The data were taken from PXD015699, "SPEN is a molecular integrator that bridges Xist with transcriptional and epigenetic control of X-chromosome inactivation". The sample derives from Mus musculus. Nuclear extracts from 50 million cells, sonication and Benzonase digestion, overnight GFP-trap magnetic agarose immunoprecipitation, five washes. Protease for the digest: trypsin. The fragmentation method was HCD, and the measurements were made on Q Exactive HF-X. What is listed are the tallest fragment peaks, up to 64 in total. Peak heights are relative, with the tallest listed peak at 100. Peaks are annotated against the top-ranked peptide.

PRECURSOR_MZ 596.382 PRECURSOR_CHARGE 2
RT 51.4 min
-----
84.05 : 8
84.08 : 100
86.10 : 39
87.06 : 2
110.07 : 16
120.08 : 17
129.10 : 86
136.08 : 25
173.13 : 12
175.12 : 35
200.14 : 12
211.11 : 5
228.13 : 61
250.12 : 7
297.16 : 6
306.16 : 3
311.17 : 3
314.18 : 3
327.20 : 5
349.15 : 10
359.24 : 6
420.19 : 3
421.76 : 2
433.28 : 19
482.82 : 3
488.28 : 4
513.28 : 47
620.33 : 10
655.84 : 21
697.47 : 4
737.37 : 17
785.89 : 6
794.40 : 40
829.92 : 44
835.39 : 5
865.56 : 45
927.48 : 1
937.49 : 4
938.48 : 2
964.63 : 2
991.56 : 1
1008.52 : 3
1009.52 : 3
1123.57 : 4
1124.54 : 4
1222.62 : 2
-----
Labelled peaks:
84.08 → immonium K-NH3
129.10 → y1-H2O
228.13 → b2
865.56 → y8
86.10 → immonium L/I
433.28 → y8 2+
200.14 → a2
327.20 → b3
211.11 → b2-NH3
697.47 → y6
482.82 → y9 2+
311.17 → internal-NVP
87.06 → immonium N
964.63 → y9
Best match: LNVPAILRAPK, high
Molecular formula: C55H98N16O13
Calculated monoisotopic mass: 1190.7499 Da
Taxon: Mus musculus
Measured neutral mass: 1190.749 Da